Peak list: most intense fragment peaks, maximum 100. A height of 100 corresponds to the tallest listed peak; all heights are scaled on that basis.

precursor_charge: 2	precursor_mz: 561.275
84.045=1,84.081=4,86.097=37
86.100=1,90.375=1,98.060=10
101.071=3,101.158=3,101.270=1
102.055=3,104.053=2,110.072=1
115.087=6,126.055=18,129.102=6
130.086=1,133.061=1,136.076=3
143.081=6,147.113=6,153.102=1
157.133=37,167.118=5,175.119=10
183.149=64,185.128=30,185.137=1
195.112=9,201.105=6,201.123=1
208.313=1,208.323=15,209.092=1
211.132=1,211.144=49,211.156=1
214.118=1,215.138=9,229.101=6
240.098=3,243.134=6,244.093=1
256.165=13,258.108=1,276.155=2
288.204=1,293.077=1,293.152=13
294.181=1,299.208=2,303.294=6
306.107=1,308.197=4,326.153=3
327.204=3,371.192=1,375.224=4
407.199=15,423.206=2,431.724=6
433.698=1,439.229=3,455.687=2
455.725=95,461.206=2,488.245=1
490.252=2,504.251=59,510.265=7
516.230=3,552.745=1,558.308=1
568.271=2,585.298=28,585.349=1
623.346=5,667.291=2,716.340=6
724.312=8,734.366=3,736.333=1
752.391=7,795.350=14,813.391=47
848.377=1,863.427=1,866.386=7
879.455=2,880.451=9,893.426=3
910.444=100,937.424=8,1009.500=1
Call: LAAAANC[Methylthio]QVSK
Assignment confidence: 95%
Calculated monoisotopic mass: 1120.5369 Da | Explained intensity: 21% | Bonds covered: 5 of 10
Peak annotations:
  84.05 immonium Q-NH3
  84.08 immonium K-NH3
  86.10 immonium L/I
  101.07 immonium Q
  129.10 y1-H2O
  130.09 y1-NH3
  147.11 y1
  157.13 a2
  167.12 b2-H2O
  185.13 b2
  256.17 b3
  299.21 a4
  327.20 b4
  433.70 y8^2
  724.31 y6
  795.35 y7
  848.38 y8-H2O
  866.39 y8
  937.42 y9
Likely co-fragmented peptide: LPPPMPPSER [z=2] - y1 175.12, b2 211.14, b3 308.20, y4 488.25, y5 585.30, y6 716.34, y7 813.39, y8 910.44

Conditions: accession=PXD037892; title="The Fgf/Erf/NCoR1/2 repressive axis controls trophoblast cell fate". The sample under study is from Mus musculus. The study asks how Fgf/Erk signalling inhibition in mouse trophoblast stem cells turns the repressor Erf into a partner of the NCoR1/2 co-repressor complex to drive differentiation. Flag-tagged Erf or Tbl1x was pulled down from nuclear extracts of PD0325901-treated cells and interactors were identified by mass spectrometry. These two runs are Tbl1x-3xFlag pull-downs after PD treatment. Protein cleavage by trypsin. Fragmentation method: HCD.